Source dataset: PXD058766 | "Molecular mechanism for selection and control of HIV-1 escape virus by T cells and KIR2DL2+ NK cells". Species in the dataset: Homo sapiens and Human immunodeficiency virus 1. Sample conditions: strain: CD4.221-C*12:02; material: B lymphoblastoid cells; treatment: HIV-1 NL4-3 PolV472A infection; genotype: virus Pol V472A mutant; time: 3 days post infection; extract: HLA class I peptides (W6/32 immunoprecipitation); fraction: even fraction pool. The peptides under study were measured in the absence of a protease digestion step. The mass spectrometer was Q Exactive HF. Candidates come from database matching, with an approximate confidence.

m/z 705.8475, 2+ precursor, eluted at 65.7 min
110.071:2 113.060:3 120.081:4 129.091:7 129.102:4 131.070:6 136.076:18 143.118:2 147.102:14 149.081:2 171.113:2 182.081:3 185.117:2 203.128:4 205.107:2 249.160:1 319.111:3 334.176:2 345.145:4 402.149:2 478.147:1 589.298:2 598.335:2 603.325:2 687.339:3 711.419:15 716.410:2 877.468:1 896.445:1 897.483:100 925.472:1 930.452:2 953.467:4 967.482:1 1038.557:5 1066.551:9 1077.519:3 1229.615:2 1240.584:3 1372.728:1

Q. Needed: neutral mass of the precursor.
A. (m/z − 1.00728) × 2 = 1409.680 Da.

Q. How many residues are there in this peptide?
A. A total of 11 residues.

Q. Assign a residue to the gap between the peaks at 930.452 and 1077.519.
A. The gap equals 147.067 and corresponds to phenylalanine (F), which has a residue mass of 147.068.

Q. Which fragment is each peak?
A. 120.08 -> Imm-F; 136.08 -> Imm-Y; 143.12 -> a2+; 171.11 -> b2+; 182.08 -> y1+; 334.18 -> b3+; 345.15 -> y2+; 925.47 -> a8+; 930.45 -> y7+; 953.47 -> b8+; 1038.56 -> a9+; 1066.55 -> b9+; 1077.52 -> y8+; 1229.62 -> b10+; 1240.58 -> y9+

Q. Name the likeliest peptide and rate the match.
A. VAYFQRGMLYY (confidence 99%)

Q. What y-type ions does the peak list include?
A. y1, y2, y7, y8 and y9.

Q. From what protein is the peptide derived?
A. Neutrophil cytosol factor 2 (NCF2, P19878, Homo sapiens), residues 72 to 82.

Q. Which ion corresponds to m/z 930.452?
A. m/z 930.452 is due to y7+, that is, the last 7 residues (QRGMLYY), charge 1+.

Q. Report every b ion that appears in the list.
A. b2, b3, b8, b9 and b10.